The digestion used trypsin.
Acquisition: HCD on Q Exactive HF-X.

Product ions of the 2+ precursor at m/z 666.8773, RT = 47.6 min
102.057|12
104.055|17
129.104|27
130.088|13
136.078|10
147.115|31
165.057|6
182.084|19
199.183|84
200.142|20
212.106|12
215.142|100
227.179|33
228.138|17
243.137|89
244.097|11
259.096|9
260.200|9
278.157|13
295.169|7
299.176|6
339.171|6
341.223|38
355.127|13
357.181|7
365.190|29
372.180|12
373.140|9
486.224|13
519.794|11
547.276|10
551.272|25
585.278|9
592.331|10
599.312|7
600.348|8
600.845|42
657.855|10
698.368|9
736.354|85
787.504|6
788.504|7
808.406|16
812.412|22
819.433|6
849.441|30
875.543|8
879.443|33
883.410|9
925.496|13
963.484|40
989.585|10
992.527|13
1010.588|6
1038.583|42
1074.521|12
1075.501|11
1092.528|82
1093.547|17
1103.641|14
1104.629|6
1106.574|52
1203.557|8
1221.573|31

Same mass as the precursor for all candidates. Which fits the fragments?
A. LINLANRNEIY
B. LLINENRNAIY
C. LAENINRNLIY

Option A, LINLANRNEIY.

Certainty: almost certain
What each peak is:
102.057 imm(E)
136.078 imm(Y)
182.084 y1
199.183 a2
227.179 b2
295.169 y2
299.176 NLA internal
339.171 y5-17^2
341.223 b3
357.181 NEI internal
519.794 b9^2
808.406 y6
879.443 y7
992.527 y8
1010.588 a9
1038.583 b9
1106.574 y9